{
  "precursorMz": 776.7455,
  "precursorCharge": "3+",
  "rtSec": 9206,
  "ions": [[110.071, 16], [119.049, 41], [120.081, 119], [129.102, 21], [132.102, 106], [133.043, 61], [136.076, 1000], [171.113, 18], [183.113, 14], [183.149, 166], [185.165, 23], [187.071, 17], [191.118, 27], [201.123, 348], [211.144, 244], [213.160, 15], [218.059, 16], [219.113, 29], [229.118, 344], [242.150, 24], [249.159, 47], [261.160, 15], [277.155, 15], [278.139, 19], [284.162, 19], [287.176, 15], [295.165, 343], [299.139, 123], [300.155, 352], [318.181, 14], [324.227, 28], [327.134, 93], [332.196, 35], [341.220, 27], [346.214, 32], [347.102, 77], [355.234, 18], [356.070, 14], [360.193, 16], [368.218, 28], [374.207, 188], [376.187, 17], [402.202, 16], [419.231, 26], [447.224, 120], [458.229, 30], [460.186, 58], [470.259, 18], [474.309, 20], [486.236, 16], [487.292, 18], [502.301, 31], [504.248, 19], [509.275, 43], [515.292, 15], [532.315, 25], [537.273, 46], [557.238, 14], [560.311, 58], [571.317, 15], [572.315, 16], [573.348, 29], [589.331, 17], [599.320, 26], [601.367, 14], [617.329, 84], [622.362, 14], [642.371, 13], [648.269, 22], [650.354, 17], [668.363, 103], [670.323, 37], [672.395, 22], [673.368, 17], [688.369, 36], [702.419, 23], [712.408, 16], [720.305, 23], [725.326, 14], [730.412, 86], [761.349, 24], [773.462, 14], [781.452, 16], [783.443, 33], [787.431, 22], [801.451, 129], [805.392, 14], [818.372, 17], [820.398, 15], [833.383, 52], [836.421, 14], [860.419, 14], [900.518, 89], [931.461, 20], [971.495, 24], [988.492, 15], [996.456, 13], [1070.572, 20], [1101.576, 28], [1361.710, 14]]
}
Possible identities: {"DLAFLGLAVSTLC(+57.02)GELPLYYI": "99%"}
Modified residues: carbamidomethylation on C13 | Calculated mass: 2327.2123 Da | Mass error: +1.0 ppm | Explained intensity: 81% | Bonds covered: 15 of 20 | Protein match: Surfactant protein C (Sftpc, P21841) | Location: 173-193 | Order not shown by the fragments: D1-L2, S10-C13, G14-E15
Labelled peaks:
136.076	Y immonium
300.155	b3
201.123	a2
229.118	b2
295.165	y2
211.144	internal-LP
374.207	internal-PLY
183.149	internal-LP-CO
801.451	b8
299.139	internal-YY-CO
447.224	b4
120.081	F immonium
132.102	y1
668.363	y5
327.134	internal-YY
900.518	b9
730.412	b7
617.329	b6
347.102	internal-C(+57.02)GE
133.043	C(cam) immonium
460.186	internal-LC(+57.02)GE
560.311	b5
537.273	internal-PLYY
332.196	internal-LAF
783.443	b8-H2O
458.229	y3
219.113	internal-AF
324.227	internal-LPL
341.220	internal-GLAV
191.118	internal-AF-CO
599.320	b6-H2O
419.231	a4
532.315	a5
242.150	internal-GLA
702.419	a7
487.292	internal-LPLY
355.234	internal-LGLA
171.113	internal-LG
187.071	internal-GE
589.331	a6
781.452	y6
712.408	b7-H2O
218.059	internal-C(+57.02)G
277.155	y2-H2O
571.317	y4
261.160	internal-FL
1361.710	b13
318.181	internal-FLG

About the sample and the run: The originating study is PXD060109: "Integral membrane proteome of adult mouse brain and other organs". Taxon: Mus musculus. Recorded for this sample: genotype: wild type; material: lung; extract: integral membrane fraction (carbonate-extracted); time: adult. The protein sample was treated with trypsin for digestion.